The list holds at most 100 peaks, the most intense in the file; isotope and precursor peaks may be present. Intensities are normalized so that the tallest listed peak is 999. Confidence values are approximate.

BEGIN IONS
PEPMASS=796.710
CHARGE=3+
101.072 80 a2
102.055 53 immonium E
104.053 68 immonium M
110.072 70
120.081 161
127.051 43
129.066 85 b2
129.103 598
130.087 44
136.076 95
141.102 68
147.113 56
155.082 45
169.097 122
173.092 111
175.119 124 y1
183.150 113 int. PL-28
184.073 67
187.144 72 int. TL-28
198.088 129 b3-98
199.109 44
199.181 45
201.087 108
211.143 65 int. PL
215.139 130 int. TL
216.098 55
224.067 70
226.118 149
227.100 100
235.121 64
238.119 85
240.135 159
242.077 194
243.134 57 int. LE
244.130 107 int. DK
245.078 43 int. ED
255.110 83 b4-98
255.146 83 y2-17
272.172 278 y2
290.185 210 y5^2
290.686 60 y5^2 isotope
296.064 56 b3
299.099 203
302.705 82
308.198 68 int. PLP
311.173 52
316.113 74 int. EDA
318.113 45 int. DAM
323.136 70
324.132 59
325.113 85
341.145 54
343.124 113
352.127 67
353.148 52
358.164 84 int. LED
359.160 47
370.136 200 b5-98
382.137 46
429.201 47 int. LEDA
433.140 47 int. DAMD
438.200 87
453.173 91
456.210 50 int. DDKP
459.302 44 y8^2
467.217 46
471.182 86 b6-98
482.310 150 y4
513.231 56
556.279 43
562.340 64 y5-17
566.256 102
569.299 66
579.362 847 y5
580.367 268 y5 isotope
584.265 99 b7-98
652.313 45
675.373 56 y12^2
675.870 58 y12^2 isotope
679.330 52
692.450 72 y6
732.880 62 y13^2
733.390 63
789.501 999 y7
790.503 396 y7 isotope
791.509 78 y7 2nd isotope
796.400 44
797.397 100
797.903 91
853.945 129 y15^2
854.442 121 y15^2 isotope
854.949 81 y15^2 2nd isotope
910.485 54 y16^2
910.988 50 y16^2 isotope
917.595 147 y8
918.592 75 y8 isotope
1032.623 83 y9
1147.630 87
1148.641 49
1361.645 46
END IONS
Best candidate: AGS[Phospho]GDTLLEDAMDDKPLPPIPR (0.80); or AGSGDT[Phospho]LLEDAMDDKPLPPIPR (0.15)
The doubt is over which residue is modified.
Observed mass: 2387.108 Da

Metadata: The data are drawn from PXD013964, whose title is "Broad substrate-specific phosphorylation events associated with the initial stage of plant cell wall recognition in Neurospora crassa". Taxonomy: Neurospora crassa. Cleaved with trypsin. MS instrument: Q Exactive.